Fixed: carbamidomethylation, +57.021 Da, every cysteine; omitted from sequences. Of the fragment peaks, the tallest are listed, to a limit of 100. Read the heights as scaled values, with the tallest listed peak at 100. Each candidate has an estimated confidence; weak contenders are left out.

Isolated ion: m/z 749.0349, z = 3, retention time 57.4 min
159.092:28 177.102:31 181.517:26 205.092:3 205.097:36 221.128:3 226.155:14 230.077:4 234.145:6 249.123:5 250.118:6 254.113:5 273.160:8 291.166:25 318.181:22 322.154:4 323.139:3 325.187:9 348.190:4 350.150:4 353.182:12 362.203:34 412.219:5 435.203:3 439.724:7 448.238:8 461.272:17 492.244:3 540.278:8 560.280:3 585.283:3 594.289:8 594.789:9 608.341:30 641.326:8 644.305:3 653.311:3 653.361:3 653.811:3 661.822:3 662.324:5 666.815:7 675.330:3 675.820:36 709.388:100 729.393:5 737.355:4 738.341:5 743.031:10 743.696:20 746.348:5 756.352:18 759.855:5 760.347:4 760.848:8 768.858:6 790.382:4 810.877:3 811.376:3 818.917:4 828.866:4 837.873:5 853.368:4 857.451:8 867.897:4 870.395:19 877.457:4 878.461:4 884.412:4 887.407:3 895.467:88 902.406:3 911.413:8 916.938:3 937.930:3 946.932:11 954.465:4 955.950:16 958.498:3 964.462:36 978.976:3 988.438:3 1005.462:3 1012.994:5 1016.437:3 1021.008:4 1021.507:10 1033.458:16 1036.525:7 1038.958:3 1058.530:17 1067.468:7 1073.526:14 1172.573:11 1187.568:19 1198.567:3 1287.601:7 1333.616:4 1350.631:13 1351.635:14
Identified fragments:
m/z 709.388: y7
m/z 895.467: y8
m/z 205.097: b2
m/z 675.820: b12^2+
m/z 964.462: y17^2+
m/z 362.203: y4
m/z 177.102: a2
m/z 608.341: y6
m/z 159.092: W immonium
m/z 291.166: y3
m/z 318.181: b3
m/z 1187.568: b11
m/z 461.272: y5
m/z 1058.530: y9
m/z 955.950: y17-NH3^2+
m/z 1351.635: b12 isotope
m/z 1073.526: b10
m/z 226.155: internal PK
m/z 1350.631: b12
m/z 1172.573: y10
m/z 1021.507: y18^2+ isotope
m/z 743.031: precursor-H2O^3+
m/z 594.789: b11^2+ isotope
m/z 857.451: b8
m/z 448.238: y8^2+
m/z 594.289: b11^2+
m/z 641.326: internal PKGEQT
m/z 540.278: internal PKGEQ
m/z 439.724: y8-NH3^2+
m/z 1287.601: y11
m/z 666.815: b12-H2O^2+
m/z 234.145: y2
m/z 768.858: b13^2+
m/z 759.855: b13-H2O^2+
m/z 729.393: b7
m/z 412.219: internal PKGE
m/z 249.123: internal TF
m/z 350.150: internal YW
m/z 1021.008: y18^2+
m/z 884.412: b15-NH3^2+
m/z 760.347: b13-NH3^2+
m/z 1333.616: b12-NH3
m/z 322.154: internal YW-CO
m/z 230.077: internal DN
m/z 348.190: internal TFV
m/z 877.457: y8-H2O
m/z 811.376: b14-NH3^2+ isotope
m/z 435.203: internal WTF
m/z 810.877: b14-NH3^2+
m/z 958.498: b9
m/z 585.283: b11-H2O^2+
m/z 644.305: y11^2+
m/z 221.128: internal TF-CO
Top candidate: GFLPKGEQTDNYWTFVAGSK (very strong)
Precursor error: -1.0 ppm
Intensity explained: 73%
Cleavages seen: 14 of 19
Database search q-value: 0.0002
Taxon: Chlamydomonas reinhardtii
Precursor neutral mass: 2244.083 Da

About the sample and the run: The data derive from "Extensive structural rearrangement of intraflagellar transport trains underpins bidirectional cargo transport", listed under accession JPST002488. Organism: Chlamydomonas reinhardtii. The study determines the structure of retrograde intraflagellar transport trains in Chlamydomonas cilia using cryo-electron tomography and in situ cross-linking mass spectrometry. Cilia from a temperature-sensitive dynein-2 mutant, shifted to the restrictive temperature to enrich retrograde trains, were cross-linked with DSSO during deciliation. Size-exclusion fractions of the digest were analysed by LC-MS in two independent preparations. Deciliated cilia cross-linked in situ with 1 mM DSSO, acetone precipitated, reduced, alkylated, digested with trypsin/LysC, C18 desalted, fractionated by Superdex 30 size exclusion chromatography; Orbitrap Eclipse LC-MS with FAIMS at several compensation voltages. Experimental condition: strain: CC-4422 (dhc1b-3, mt+); genotype: dhc1b-3 temperature-sensitive dynein-2 heavy chain mutant; material: cilia; treatment: 34 °C for 10 hours, in situ DSSO cross-linking; medium: Tris-acetate-phosphate (TAP); extract: DSSO cross-linked peptides, size exclusion chromatography fraction; fraction: SEC C4. Enzyme: trypsin. The peptides were measured on Orbitrap Eclipse.